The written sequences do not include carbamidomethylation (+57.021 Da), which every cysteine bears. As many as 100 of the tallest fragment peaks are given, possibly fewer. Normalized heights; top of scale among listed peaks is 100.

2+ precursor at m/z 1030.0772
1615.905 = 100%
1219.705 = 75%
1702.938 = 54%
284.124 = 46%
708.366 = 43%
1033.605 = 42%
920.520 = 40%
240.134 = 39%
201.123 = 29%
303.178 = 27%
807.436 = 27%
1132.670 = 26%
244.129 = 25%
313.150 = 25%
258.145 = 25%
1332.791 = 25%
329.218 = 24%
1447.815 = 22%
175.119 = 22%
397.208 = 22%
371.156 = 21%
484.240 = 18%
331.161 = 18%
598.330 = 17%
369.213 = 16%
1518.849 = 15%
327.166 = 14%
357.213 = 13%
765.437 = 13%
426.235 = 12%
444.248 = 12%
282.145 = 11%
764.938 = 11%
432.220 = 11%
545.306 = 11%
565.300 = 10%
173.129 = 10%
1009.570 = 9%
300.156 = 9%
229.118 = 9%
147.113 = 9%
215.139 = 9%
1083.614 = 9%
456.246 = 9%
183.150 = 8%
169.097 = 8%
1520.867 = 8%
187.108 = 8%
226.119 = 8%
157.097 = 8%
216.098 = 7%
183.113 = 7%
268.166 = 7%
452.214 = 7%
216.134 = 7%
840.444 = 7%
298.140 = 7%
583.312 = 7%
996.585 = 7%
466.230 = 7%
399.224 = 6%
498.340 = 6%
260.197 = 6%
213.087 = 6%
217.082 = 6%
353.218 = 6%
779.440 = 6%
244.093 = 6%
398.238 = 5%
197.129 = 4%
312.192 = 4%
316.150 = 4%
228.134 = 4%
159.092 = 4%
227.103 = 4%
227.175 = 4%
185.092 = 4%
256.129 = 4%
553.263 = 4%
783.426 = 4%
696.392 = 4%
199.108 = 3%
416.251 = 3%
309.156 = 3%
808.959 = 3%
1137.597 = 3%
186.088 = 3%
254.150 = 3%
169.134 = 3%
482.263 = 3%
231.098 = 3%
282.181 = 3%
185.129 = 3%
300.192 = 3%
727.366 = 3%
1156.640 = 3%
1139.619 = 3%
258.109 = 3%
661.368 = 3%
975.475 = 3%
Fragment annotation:
  1615.905 y14
  1219.705 y10
  1702.938 y15
  284.124 int(PAD)
  708.366 y5
  1033.605 y8
  920.520 y7
  240.134 b3-18
  201.123 b2
  303.178 y2
  807.436 y6
  1132.670 y9
  244.129 int(SGV)
  258.145 b3
  1332.791 y11
  329.218 a4
  1447.815 y12
  175.119 y1
  397.208 int(PADI)
  371.156 int(SPAD)
  484.240 int(PADIS)
  331.161 int(SGVS)
  1518.849 y13
  357.213 b4
  426.235 b5-18
  444.248 b5
  432.220 y3
  545.306 y4
  173.129 a2
  300.156 int(ADI)
  229.118 int(DI)
  169.097 int(PA)
  187.108 int(VS)
  226.119 int(SGV-18)
  157.097 int(GV)
  183.113 b2-18
  840.444 b9
  298.140 int(DIS-18)
  583.312 int(PADISV)
  316.150 int(DIS)
  227.175 int(LL)
  185.092 int(SP)
  256.129 int(SPA)
  416.251 a5
  282.181 int(ISV-18)
  300.192 int(ISV)
  727.366 b8
  258.109 int(EQ)
Shortlist: {"ISGVSPADISVLLVYLEQR": "secure"}
Mass error: +1.8 ppm
Protein match: tRNA uridine 5-carboxymethylaminomethyl modification enzyme MnmG (mnmG, A3DHY7)
Protein's organism: Acetivibrio thermocellus
Observed mass: 2058.140 Da
Order taken from the database: I1-S2

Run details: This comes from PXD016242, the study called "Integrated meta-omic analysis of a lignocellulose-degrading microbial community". Sample details: organism: SEM1b microbial consortium (Ruminiclostridium thermocellum, Coprothermobacter proteolyticus, Methanothermobacter thermautotrophicus and others); material: cells from culture; medium: spruce cellulose medium; time: 23 h. Digested with trypsin. Instrument: Q Exactive, HCD.